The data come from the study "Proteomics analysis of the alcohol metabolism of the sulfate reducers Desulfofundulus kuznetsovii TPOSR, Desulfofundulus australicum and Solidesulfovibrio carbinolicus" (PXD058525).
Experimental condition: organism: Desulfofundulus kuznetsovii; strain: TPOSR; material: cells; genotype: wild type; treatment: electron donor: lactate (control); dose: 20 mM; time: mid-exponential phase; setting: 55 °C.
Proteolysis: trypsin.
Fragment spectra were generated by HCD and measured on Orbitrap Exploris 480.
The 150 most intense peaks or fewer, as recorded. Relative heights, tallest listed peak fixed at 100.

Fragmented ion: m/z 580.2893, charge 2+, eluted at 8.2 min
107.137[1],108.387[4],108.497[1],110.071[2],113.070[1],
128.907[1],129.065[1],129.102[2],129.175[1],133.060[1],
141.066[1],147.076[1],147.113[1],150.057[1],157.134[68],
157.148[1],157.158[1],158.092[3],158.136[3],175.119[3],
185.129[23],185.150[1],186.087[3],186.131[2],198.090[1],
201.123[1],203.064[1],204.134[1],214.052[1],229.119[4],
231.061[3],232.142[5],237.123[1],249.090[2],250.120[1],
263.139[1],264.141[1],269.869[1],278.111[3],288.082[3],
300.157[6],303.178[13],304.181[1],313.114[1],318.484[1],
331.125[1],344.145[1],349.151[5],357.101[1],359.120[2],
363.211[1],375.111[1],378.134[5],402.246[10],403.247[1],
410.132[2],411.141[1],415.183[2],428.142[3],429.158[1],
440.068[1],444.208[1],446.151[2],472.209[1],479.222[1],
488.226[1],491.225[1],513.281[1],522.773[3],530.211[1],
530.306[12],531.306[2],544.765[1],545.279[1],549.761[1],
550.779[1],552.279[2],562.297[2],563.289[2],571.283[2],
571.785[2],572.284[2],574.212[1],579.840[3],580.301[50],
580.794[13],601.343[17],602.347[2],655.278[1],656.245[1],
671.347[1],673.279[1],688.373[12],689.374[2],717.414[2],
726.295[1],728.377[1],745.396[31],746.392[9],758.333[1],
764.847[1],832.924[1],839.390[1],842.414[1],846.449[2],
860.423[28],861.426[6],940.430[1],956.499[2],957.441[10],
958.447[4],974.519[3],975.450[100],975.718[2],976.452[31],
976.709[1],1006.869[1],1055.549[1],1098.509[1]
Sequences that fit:
* AIDDGSAQVAGR [99%]
Modified residues: none
Calculated monoisotopic mass: 1158.5629 Da
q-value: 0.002
Order taken from the database: none
Fragment annotation: 975.450 -> y(10), 157.134 -> a(2), 745.396 -> y(8), 976.452 -> y(10) 13C, 860.423 -> y(9), 185.129 -> b(2), 601.343 -> y(6), 303.178 -> y(3), 530.306 -> y(5), 688.373 -> y(7), 402.246 -> y(4), 957.441 -> y(10)-H2O, 861.426 -> y(9) 13C, 300.157 -> b(3), 232.142 -> y(2), 958.447 -> y(10)-H2O 13C, 229.119 -> internal-ID, 158.092 -> y(1)-NH3, 288.082 -> internal-DDG, 175.119 -> y(1), 231.061 -> internal-DD, 602.347 -> y(6) 13C, 571.283 -> precursor-H2O^2, 689.374 -> y(7) 13C, 415.183 -> b(4), 571.785 -> precursor-H2O^2 13C, 572.284 -> precursor-H2O^2 13C2, 186.131 -> b(2) 13C, 531.306 -> y(5) 13C, 479.222 -> y(10)-H2O^2, 488.226 -> y(10)^2, 344.145 -> internal-IDD, 842.414 -> y(9)-H2O, 544.765 -> y(11)^2, 728.377 -> y(8)-NH3, 201.123 -> internal-ID-CO, 758.333 -> b(8), 671.347 -> y(7)-NH3, 331.125 -> internal-DGSA, 472.209 -> b(5), 513.281 -> y(5)-NH3, 444.208 -> a(5), 203.064 -> internal-DD-CO, 403.247 -> y(4) 13C, 304.181 -> y(3) 13C, 839.390 -> b(9)-H2O, 129.065 -> internal-AG